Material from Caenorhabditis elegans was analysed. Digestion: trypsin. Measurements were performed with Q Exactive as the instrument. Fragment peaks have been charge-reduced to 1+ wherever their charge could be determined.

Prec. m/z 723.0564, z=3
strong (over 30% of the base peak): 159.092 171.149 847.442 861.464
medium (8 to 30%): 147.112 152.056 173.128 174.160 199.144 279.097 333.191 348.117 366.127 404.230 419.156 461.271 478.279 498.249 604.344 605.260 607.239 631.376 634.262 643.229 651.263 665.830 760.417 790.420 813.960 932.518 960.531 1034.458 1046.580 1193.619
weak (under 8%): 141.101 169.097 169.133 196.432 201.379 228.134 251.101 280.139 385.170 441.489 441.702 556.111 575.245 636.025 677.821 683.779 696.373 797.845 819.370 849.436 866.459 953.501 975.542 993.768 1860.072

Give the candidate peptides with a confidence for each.
VVAAHPPFINM(ox)ITEAVSNLK
Confidence in the match: high, 99%

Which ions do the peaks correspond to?
147.11	y1
171.15	a2
199.14	b2
280.14	int AAH
461.27	y4
478.28	b5
631.38	y6
760.42	y7
861.46	y8
1046.58	b10
1193.62	b11

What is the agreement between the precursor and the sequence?
The mass error is -1.5 ppm, as the calculated m/z is 723.0575.

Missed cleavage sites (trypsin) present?
None present.